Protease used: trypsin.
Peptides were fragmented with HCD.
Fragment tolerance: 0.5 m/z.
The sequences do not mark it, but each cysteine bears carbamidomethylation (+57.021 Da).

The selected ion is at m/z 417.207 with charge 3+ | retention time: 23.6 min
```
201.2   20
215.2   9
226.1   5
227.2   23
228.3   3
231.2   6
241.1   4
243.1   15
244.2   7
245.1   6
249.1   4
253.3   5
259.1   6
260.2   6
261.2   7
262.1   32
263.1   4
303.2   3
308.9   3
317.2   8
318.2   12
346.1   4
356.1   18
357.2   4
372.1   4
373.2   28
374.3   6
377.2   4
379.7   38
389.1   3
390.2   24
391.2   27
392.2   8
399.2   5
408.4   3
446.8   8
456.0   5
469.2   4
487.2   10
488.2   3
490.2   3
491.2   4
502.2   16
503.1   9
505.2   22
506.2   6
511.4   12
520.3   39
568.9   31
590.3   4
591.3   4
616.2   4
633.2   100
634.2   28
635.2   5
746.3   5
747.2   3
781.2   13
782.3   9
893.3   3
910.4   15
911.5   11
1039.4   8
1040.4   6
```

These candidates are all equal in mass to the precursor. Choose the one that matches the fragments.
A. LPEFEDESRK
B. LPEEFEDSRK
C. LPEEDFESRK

B
b and y ions that find a matching peak: 12 for A, 15 for B and 11 for C.

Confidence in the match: 0.99
Marked peaks: 303.2 (y2), 372.1 (y3-H2O), 373.2 (b6++ or y3-NH3), 379.7 (y9+++), 390.2 (y3), 391.2 (y6++), 456.0 (y7++), 469.2 (b4), 487.2 (y4-H2O), 505.2 (y4), 506.2 (y4 M+1), 511.4 (y8-H2O++), 520.3 (y8++), 568.9 (y9++), 616.2 (b5), 781.2 (y6), 910.4 (y7), 911.5 (y7 M+1), 1039.4 (y8), 1040.4 (y8 M+1)